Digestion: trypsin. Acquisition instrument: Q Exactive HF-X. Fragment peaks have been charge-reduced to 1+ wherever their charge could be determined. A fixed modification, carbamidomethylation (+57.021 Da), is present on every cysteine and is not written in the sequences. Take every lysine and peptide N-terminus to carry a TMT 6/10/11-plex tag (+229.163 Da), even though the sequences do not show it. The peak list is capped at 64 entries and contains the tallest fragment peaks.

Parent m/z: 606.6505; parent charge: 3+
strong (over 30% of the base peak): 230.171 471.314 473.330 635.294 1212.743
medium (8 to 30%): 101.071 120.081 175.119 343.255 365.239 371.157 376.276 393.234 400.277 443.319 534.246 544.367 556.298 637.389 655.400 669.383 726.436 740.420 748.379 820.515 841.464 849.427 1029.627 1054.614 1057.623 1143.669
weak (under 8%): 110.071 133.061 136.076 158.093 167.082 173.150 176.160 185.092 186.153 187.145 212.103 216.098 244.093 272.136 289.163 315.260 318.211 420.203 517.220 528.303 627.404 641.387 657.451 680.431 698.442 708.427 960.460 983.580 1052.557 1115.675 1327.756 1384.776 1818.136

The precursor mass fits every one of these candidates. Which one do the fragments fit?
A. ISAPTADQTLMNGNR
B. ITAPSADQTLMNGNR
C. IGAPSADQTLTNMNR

Option C.

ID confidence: 99%
Matched peaks:
y1+	175.12
y2+	289.16
y3+	420.20
y4+	534.25
y5+	635.29
y6+	748.38
y7+	849.43
b1+	343.26
b2+	400.28
b3+	471.31
b5+	655.40
b6+	726.44
b7+	841.46
y1-NH3+	158.09
y2-NH3+	272.14
y4-NH3+	517.22
y8-NH3+	960.46
b5-H2O+	637.39
b6-H2O+	708.43
b9-H2O+	1052.56
a1+	315.26
a3+	443.32
a5+	627.40
a6+	698.44
internal PSAD	371.16
imm(Q)	101.07
intact tag	230.17